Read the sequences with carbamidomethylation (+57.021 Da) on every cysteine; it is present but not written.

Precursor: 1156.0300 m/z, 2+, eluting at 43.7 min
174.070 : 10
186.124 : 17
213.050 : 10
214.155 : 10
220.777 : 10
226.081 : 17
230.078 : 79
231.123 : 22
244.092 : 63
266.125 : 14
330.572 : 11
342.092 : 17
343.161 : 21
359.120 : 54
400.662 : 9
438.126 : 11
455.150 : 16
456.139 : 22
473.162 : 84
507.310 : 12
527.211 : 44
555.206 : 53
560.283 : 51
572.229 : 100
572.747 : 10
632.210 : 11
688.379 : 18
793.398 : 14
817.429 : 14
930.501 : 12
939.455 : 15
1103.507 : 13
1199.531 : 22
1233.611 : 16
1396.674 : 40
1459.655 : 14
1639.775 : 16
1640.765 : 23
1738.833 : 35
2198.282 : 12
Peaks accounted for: 560.283: y4 | 688.379: y5 +K | 817.429: y6 +E | 930.501: y7 +L | 1233.611: y10 +SSE | 1396.674: y11 +Y | 1639.775: y13 +NE | 1738.833: y14 +V | 230.078: b2 +DN | 359.120: b3 +E | 473.162: b4 +N | 572.229: b5 +V | 213.050: b2-NH3 | 342.092: b3-NH3 | 455.150: b4-H2O | 456.139: b4-NH3 | 555.206: b5-NH3 | 226.081: int(NE-H2O) | 244.092: int(NE) | 266.125: int(HQ) | 343.161: int(ENV) | 1640.765: y13 iso1
Proposed peptide: DNENVVNEYSSELEKHQLY picked at isotope +1 - 90%
Modified residues: none
Elemental formula: C99H148N26O38
Monoisotopic mass: 2309.0448 Da
Share of listed intensity explained: 74%
From protein: Fibrinogen beta chain (FGB, P02675)
Protein positions: 164-182
Observed mass: 2310.045 Da (M+1 peak)

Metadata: Sample source (organism): Homo sapiens. Conditions of this sample: material: lung tissue; clinical group: adjacent non-tumor lung; method: label-free LC-MS/MS, Q Exactive, basic reversed-phase fractionation; fraction: bRPLC fraction 08. Which fragmentation method? HCD.